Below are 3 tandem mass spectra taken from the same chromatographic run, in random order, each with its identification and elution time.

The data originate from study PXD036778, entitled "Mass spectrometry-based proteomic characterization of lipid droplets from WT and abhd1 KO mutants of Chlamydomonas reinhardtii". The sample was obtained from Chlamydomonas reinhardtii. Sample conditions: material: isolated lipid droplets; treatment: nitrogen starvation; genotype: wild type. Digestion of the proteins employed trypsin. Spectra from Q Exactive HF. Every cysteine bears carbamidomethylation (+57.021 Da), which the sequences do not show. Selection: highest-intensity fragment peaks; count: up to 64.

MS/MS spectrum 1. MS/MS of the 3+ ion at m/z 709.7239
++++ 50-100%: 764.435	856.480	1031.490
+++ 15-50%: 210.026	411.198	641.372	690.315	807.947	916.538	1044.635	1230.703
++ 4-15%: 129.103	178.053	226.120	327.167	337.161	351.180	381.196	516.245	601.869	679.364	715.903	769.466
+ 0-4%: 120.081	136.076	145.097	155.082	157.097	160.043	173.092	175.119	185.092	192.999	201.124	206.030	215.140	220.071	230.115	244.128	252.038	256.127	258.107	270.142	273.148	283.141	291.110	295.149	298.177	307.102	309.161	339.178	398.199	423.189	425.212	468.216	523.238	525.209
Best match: ATATAPSPSLADKFKPNAIAR (0.99)
Annotated peaks:
175.119	y1 +R
641.372	y6
769.466	y7 +K
916.538	y8 +F
1044.635	y9 +K
1230.703	y11 +AD
715.903	y13²⁺ +SL
764.435	y14²⁺ +P
807.947	y15²⁺ +S
856.480	y16²⁺ +P
173.092	b2 +AT
244.128	b3 +A
155.082	b2-H2O
226.120	b3-H2O
327.167	b4-H2O
398.199	b5-H2O
145.097	a2
157.097	int(PS-CO)
185.092	int(PS)
201.124	int(SL)
256.127	int(APS)
283.141	int(PNA)
298.177	int(PSL)
120.081	immonium F
Retention time: 70.2 min

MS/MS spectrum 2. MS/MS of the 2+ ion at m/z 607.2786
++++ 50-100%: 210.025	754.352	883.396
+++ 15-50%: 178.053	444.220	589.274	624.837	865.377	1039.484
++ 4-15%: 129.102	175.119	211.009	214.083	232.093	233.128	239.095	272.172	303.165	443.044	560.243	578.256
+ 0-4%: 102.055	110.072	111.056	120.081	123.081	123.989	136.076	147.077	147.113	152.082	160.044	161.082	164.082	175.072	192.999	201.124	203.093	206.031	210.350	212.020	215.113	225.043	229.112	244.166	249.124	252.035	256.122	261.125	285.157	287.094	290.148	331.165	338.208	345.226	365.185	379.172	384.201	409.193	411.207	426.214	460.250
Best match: SSGVEFYGPN[+0.9840]R (0.98)
Annotated peaks:
175.119	y1 +R
290.148	y2 +N[+0.9840]
444.220	y4 +GP
754.352	y6 +FY
883.396	y7 +E
1039.484	y9 +GV
175.072	b2 +SS
232.093	b3 +G
331.165	b4 +V
426.214	y4-H2O
865.377	y7-H2O
214.083	b3-H2O
147.077	a2
303.165	a4
102.055	immonium E
120.081	immonium F
136.076	immonium Y
Retention time: 50.9 min

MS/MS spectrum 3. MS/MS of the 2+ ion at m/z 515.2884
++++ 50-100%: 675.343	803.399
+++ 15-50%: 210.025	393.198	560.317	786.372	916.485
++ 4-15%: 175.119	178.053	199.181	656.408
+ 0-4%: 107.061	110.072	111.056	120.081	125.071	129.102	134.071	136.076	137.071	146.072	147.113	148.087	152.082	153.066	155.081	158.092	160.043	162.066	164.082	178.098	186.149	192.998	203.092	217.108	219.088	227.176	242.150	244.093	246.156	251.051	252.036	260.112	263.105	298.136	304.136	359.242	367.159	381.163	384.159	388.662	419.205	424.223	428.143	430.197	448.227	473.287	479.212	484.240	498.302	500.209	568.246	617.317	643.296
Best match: ILQN[+0.9840]SNLAR (0.99)
Annotated peaks:
175.119	y1 +R
246.156	y2 +A
359.242	y3 +L
473.287	y4 +N
560.317	y5 +S
675.343	y6 +N[+0.9840]
803.399	y7 +Q
916.485	y8 +L
227.176	b2 +IL
158.092	y1-NH3
786.372	y7-NH3
393.198	y7-H2O²⁺
199.181	a2
242.150	int(LQ)
244.093	int(QN[+0.9840])
430.197	int(N[+0.9840]SNL)
Retention time: 34.6 min